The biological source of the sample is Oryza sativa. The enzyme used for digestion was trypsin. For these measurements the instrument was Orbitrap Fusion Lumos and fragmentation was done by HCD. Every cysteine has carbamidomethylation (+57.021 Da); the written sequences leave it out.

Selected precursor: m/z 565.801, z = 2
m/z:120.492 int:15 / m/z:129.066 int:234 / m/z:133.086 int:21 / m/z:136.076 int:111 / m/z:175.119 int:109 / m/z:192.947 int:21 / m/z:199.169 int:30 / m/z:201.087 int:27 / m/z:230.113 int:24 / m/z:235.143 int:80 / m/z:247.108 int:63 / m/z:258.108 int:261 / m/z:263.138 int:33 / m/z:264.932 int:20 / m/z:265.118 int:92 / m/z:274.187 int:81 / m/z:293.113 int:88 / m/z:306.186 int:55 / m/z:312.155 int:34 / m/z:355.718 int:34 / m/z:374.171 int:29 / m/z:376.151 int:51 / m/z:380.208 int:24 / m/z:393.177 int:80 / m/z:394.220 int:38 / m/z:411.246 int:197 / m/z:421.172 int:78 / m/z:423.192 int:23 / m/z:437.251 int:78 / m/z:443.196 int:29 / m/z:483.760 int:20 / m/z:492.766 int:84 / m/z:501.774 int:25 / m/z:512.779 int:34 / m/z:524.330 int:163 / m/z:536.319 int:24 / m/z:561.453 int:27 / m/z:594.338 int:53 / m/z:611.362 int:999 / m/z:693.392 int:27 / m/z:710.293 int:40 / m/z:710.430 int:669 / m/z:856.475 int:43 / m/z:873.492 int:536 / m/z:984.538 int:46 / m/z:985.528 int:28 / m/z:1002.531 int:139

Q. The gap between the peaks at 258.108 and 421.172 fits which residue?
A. The match is tyrosine (Y): gap 163.064, residue mass 163.063.

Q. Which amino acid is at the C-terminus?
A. Residue: arginine (R).

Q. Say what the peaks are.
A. 175.12 -> y(1), 274.19 -> y(2), 411.25 -> y(3), 524.33 -> y(4), 611.36 -> y(5), 306.19 -> y(5)++, 710.43 -> y(6), 355.72 -> y(6)++, 873.49 -> y(7), 437.25 -> y(7)++, 1002.53 -> y(8), 501.77 -> y(8)++, 129.07 -> b(2), 258.11 -> b(3), 421.17 -> b(4), 394.22 -> y(3)-NH3, 594.34 -> y(5)-NH3, 856.48 -> y(7)-NH3, 492.77 -> y(8)-H2O++, 230.11 -> a(3), 393.18 -> a(4), 201.09 -> internal AE, 235.14 -> internal YV-CO, 263.14 -> internal YV, 265.12 -> internal EY-CO, 293.11 -> internal EY, 136.08 -> Y immonium

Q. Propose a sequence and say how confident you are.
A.
  GAEYVSLHVR (prob. 99%)

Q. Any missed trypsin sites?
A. No site was missed.

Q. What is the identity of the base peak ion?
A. The signal at m/z 611.362 is annotated y(5): the last 5 residues (SLHVR), charge 1+.

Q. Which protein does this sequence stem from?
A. N-acetyltransferase domain-containing protein (OsJ_16314, A3AXS9), residues 104 to 113 (shared; other genes: 1).